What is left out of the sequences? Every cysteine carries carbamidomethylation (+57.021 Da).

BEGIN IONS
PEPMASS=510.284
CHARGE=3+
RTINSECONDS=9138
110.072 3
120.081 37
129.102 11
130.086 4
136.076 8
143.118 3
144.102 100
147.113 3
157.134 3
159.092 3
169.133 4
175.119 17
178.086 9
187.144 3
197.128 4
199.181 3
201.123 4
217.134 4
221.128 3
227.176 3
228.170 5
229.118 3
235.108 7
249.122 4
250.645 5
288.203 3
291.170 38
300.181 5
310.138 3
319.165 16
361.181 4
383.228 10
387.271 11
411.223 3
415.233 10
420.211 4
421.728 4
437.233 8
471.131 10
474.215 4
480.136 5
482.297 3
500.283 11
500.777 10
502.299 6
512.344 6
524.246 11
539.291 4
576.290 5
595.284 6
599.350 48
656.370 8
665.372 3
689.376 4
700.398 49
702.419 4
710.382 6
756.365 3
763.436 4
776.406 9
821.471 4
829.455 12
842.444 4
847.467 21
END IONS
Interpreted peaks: none
Peptide: none found

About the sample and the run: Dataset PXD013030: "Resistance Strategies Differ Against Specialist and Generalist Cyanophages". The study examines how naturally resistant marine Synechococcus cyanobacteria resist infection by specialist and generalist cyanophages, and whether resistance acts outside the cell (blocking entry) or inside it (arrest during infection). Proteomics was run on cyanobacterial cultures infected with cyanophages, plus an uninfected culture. Experimental condition: organism: Synechococcus; treatment: cyanophage infection. The digestion used trypsin. Instrument and fragmentation method: Q Exactive, HCD.